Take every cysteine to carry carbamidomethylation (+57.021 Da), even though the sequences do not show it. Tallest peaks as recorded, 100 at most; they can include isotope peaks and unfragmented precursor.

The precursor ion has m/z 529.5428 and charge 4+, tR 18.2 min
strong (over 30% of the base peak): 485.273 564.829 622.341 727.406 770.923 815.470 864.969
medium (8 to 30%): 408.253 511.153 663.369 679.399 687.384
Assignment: VSTVSTSPIDGQKPGTSGLRK [high, 90%]
Modifications: none
Calculated monoisotopic mass: 2114.1331 Da
Mass error: +4.2 ppm
Intensity explained: 86%
Order not shown by the fragments: V1-V4, S5-T6, P8-I9, G11-K13, P14-K21
Fragment assignments:
485.273,y14+++
564.829,y11++
622.341,y12++
727.406,y14++
770.923,y15++
815.470,y8
864.969,y17++

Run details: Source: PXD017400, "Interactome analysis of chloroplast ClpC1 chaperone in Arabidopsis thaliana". Sample: Arabidopsis thaliana. The sample: material: rosette leaf, StrepTactin affinity eluate. Digestion enzyme: trypsin. Spectrometer: Q Exactive.